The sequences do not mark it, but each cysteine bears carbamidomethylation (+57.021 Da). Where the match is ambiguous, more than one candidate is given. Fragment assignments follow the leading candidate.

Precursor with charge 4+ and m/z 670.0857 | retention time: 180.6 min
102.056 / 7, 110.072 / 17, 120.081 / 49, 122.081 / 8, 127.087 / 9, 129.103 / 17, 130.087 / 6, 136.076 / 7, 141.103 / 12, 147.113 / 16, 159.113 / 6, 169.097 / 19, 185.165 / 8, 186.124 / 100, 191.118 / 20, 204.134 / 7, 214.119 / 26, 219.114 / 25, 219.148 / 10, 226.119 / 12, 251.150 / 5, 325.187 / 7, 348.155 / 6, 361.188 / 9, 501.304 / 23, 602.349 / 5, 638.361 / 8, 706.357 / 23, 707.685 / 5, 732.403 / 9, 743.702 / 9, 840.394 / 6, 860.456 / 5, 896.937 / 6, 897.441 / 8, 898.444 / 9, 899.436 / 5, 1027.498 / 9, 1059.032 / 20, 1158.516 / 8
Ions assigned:
y1 +K: 147.113
y2 +G: 204.134
y5 +PTV: 501.304
y6 +H: 638.361
y8 +ME: 898.444
y9 +E: 1027.498
y10 +M: 1158.516
y15^2: 840.394
y16^2 +L: 896.937
y19^2 +PQV: 1059.032
y19^3: 706.357
b2 +NV: 214.119
b3 +F: 361.188
y1-18: 129.103
y1-17: 130.087
a2: 186.124
int. FA-28: 191.118
int. FA: 219.114
int. PQ: 226.119
int. LH: 251.150
int. PQV: 325.187
int. FAE: 348.155
imm. E: 102.056
imm. H: 110.072
imm. F: 120.081
y16^2 13C: 897.441
Proposed peptide: NVFAEPQVLHN(deam)GLVMEMEHPTVGK
Confidence: confident
Runners-up: -
Calculated mass: 2676.3040 Da | Cleavages seen: 12 of 23 | Taxon: Homo sapiens | Neutral mass: 2676.314 Da

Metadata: This sample is of Homo sapiens origin. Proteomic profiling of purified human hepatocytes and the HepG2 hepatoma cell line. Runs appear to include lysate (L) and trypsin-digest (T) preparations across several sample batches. Enzymatic digestion was performed using trypsin. Fragmentation was carried out by HCD.